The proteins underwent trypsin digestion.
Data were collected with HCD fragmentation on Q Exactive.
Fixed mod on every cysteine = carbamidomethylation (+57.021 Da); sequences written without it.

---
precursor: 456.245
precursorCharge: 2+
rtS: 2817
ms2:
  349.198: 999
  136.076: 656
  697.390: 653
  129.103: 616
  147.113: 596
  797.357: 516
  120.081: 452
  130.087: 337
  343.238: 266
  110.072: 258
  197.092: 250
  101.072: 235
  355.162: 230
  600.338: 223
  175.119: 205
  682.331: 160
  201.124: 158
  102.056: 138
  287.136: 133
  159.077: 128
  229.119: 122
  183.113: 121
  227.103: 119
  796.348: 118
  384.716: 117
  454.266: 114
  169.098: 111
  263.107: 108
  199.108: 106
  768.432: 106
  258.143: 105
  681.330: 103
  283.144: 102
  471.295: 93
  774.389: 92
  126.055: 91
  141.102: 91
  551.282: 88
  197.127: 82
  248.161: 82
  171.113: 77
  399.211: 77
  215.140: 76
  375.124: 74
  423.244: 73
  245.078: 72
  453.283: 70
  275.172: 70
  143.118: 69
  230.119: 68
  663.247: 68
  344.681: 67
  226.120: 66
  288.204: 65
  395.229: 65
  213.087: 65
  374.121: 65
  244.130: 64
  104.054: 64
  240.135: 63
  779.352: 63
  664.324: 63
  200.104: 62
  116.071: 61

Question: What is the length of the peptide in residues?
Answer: 8 residues in total.

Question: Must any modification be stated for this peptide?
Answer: Yes. The peptide carries the following: acetylation on the N-terminus.

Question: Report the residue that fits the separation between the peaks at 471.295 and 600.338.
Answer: The step is 129.043; glutamate (E) has residue mass 129.043 and matches it.

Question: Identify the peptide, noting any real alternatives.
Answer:
1) [Acetyl]-TAPEQPVK | 99%

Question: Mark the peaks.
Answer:
147.113  y1
343.238  y3
471.295  y4
600.338  y5
697.390  y6
349.198  y6^2+
768.432  y7
384.716  y7^2+
129.103  y1-18
130.087  y1-17
453.283  y4-18
454.266  y4-17
197.092  b2-18
116.071  a1
355.162  internal-PEQ
551.282  internal-PEQPV
101.072  immonium Q
102.056  immonium E

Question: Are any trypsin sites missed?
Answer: None present.

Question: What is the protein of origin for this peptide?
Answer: Transcription factor Sp3 (SP3, Q90WR8, Gallus gallus), residues 2 to 9.

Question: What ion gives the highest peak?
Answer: m/z 349.198 is labelled y6^2+, which refers to the last 6 residues (PEQPVK), charge 2+.